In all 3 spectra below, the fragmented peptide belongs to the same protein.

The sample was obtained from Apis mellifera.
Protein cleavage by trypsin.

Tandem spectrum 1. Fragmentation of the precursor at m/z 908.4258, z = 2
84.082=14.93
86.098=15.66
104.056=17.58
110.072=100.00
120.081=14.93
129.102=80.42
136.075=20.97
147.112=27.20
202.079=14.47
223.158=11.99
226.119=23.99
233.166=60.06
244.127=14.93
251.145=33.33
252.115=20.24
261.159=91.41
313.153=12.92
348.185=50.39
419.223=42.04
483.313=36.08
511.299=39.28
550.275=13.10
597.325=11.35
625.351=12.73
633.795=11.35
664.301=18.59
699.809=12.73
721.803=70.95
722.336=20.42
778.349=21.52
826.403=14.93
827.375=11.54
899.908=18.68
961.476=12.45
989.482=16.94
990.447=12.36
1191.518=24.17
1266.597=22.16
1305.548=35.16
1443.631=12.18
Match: FLLHNSNYYNMASNK 99%
Peak labels: 84.08 [imm. K-NH3] | 86.10 [imm. L/I] | 110.07 [imm. H] | 120.08 [imm. F] | 129.10 [y1-H2O] | 136.08 [imm. Y] | 147.11 [y1] | 202.08 [internal-NS] | 223.16 [internal-LH-CO] | 233.17 [a2] | 244.13 [y2-NH3] | 251.15 [internal-LH] | 261.16 [b2] | 348.19 [y3] | 419.22 [y4] | 483.31 [a4] | 511.30 [b4] | 550.28 [y5] | 625.35 [b5] | 633.80 [b10^2] | 664.30 [y6] | 721.80 [y12^2] | 778.35 [b13^2] | 826.40 [b7] | 827.38 [y7] | 899.91 [p-NH3^2] | 961.48 [a8] | 989.48 [b8] | 990.45 [y8] | 1191.52 [y10] | 1266.60 [b10] | 1305.55 [y11]

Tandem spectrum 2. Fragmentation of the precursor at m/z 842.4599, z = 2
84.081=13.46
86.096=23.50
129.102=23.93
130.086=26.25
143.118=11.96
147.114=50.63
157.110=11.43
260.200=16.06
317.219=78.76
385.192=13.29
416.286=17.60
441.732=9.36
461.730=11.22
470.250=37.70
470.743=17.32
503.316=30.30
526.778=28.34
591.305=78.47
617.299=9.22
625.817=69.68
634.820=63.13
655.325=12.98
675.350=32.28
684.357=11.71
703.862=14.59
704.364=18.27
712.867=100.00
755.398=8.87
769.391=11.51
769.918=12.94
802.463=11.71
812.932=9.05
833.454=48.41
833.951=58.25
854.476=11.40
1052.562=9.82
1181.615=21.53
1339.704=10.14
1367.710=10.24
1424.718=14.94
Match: RPYTHNLGLESVGIK 99%
Peak labels: 84.08 [imm. K-NH3] | 86.10 [imm. L/I] | 129.10 [y1-H2O] | 130.09 [y1-NH3] | 147.11 [y1] | 260.20 [y2] | 317.22 [y3] | 416.29 [y4] | 441.73 [b7^2] | 461.73 [b8-NH3^2] | 470.25 [b8^2] | 503.32 [y5] | 526.78 [b9^2] | 591.31 [b10^2] | 625.82 [b11-H2O^2] | 634.82 [b11^2] | 655.33 [b5] | 675.35 [b12-H2O^2] | 684.36 [b12^2] | 703.86 [b13-H2O^2] | 704.36 [b13-NH3^2] | 712.87 [b13^2] | 755.40 [y14-H2O^2] | 769.39 [b6] | 802.46 [y8] | 833.45 [p-H2O^2] | 833.95 [p-NH3^2] | 1052.56 [b9] | 1181.62 [b10] | 1339.70 [a12] | 1367.71 [b12] | 1424.72 [b13]

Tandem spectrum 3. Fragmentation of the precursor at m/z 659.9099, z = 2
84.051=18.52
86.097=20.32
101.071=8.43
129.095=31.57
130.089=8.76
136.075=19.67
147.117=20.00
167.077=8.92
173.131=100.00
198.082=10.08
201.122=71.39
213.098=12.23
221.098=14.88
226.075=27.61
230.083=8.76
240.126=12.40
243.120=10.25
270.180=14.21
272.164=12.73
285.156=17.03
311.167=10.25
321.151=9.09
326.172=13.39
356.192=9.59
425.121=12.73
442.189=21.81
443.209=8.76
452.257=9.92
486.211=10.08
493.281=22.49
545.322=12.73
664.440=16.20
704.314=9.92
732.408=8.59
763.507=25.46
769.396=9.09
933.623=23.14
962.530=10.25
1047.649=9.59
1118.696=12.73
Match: SLANGIVLLYKK 99%
Peak labels: 86.10 [imm. L/I] | 130.09 [y1-NH3] | 136.08 [imm. Y] | 147.12 [y1] | 173.13 [a2] | 201.12 [b2] | 270.18 [internal-GIV] | 272.16 [b3] | 285.16 [internal-NGI] | 356.19 [internal-LANG] | 443.21 [b5] | 664.44 [y5] | 763.51 [y6] | 933.62 [y8] | 1047.65 [y9] | 1118.70 [y10]

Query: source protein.
Dihydrolipoyl dehydrogenase (LOC102655391, A0A7M7MTH1).

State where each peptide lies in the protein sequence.
FLLHNSNYYNMASNK (87-101), SLANGIVLLYKK (130-141), RPYTHNLGLESVGIK (314-328).

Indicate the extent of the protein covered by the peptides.
Coverage 8% (42/507 residues).